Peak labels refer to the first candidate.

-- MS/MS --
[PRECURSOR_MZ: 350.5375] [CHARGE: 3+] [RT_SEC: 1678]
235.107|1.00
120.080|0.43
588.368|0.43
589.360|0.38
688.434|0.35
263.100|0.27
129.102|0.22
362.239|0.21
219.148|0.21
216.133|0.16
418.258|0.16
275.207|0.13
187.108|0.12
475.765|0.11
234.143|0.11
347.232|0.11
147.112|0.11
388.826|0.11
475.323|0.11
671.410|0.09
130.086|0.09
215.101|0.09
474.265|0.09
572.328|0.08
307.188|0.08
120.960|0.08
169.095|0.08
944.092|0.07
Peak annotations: 147.112 y1+, 275.207 y2+, 362.239 y3+, 475.323 y4+, 589.360 y5+, 688.434 y6+, 418.258 y7++, 475.765 y8++, 215.101 b2+, 129.102 y1-H2O+, 130.086 y1-NH3+, 671.410 y6-NH3+, 187.108 a2+, 216.133 internal-SK, 235.107 internal-DF-CO, 263.100 internal-DF, 120.080 imm(F)
Match: VDFVNLSKK, probability 0.99
Monoisotopic mass: 1048.5917 Da
Error: -1.0 ppm
Bonds covered: 8 of 8
Protein match: K Homology domain-containing protein (imph-1, K8FE02)
Organism: Caenorhabditis elegans
Measured neutral mass: 1048.591 Da

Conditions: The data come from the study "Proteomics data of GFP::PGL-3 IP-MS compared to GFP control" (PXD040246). The sample is from Caenorhabditis elegans. The sample: material: embryos; treatment: heat stress (26 °C); extract: GFP-Trap immunoprecipitation. Proteins were digested with trypsin. Mass spectrometer Orbitrap Exploris 480, fragmentation HCD.